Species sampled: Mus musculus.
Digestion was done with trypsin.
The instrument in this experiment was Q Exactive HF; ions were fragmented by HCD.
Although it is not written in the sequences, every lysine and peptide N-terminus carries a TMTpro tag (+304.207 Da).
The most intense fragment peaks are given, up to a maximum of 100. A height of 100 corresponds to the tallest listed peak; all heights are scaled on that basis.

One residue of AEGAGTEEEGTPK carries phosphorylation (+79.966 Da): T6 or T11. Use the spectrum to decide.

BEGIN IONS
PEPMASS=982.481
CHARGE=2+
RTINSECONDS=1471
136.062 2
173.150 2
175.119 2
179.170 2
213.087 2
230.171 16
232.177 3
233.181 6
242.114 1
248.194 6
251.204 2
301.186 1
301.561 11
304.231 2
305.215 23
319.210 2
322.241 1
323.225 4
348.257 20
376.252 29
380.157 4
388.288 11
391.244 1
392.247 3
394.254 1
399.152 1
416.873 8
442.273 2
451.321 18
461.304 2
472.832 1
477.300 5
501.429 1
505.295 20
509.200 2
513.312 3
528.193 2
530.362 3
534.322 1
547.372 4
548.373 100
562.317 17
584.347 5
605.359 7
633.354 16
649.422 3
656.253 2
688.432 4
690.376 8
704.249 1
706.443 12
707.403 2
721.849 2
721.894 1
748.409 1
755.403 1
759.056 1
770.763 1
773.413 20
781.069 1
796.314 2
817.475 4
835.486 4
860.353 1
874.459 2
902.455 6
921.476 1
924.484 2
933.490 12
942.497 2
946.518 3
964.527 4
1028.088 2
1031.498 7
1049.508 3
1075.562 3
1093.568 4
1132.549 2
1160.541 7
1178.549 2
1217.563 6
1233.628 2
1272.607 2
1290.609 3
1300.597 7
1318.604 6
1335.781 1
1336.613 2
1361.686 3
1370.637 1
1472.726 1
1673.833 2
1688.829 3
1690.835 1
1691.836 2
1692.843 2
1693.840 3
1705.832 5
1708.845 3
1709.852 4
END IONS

Judged by y4 at 706.443, y6 at 964.527 and y7 at 1093.568, the fit is to T6 and not to T11. The modification is assigned to T6: AEGAGT[Phospho]EEEGTPK.

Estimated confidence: firm, 99%
Peaks accounted for: 305.215 cleaved tag | 348.257 a1 | 376.252 b1 | 451.321 y1 | 477.300 a2 | 505.295 b2 | 530.362 y2-H2O | 534.322 a3 | 548.373 y2 | 562.317 b3 | 605.359 a4 | 633.354 b4 | 649.422 y3 | 688.432 y4-H2O | 690.376 b5 | 706.443 y4 | 773.413 b6-H3PO4 | 817.475 y5-H2O | 835.486 y5 | 902.455 b7-H3PO4 | 933.490 p-H3PO4(2+) | 946.518 y6-H2O | 964.527 y6 | 1031.498 b8-H3PO4 | 1075.562 y7-H2O | 1093.568 y7 | 1160.541 b9-H3PO4 | 1217.563 b10-H3PO4 | 1233.628 y9-H3PO4 | 1318.604 b11-H3PO4 | 1361.686 y11-H3PO4